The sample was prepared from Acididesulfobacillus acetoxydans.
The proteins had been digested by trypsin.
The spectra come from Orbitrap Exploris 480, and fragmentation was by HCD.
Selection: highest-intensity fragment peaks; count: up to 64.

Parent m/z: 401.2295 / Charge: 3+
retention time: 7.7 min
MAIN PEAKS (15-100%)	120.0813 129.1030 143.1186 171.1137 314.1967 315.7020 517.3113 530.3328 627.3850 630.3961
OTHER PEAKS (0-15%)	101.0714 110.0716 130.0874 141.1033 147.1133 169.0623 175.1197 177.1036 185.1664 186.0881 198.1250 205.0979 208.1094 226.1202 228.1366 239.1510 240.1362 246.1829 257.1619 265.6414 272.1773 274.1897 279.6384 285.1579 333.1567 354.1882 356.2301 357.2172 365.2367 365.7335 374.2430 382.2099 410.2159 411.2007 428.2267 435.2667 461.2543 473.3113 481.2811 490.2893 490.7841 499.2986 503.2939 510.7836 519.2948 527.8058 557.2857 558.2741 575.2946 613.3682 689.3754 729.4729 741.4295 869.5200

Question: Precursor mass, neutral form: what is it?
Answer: The calculation (m/z − 1.00728) × 3 returns 1200.667 Da.

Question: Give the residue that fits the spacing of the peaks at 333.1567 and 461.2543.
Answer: Spacing 128.0976 -> lysine (K), residue mass 128.0950.

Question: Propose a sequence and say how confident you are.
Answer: FGQKNPGVQVK
Assignment confidence: almost certain
Alternatives: none close

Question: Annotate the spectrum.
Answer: y1+ = 147.1133, y2+ = 246.1829, y3+ = 374.2430, y4+ = 473.3113, y5+ = 530.3328, y6+ = 627.3850, y6++ = 314.1967, y7+ = 741.4295, y8+ = 869.5200, y8++ = 435.2667, y9++ = 499.2986, y10++ = 527.8058, b2+ = 205.0979, b3+ = 333.1567, b4+ = 461.2543, b5+ = 575.2946, y1-H2O+ = 129.1030, y1-NH3+ = 130.0874, y3-H2O+ = 356.2301, y3-NH3+ = 357.2172, y9-NH3++ = 490.7841, y10-NH3++ = 519.2948, b5-H2O+ = 557.2857, b5-NH3+ = 558.2741, b5-NH3++ = 279.6384, a2+ = 177.1036, int(GQ) = 186.0881, int(VQ) = 228.1366, int(QK) = 257.1619, int(GVQ) = 285.1579, int(PGVQ) = 382.2099, int(GQKN) = 428.2267, int(PGVQV) = 481.2811, immonium Q = 101.0714, immonium F = 120.0813

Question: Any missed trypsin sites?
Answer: 1, namely after K4.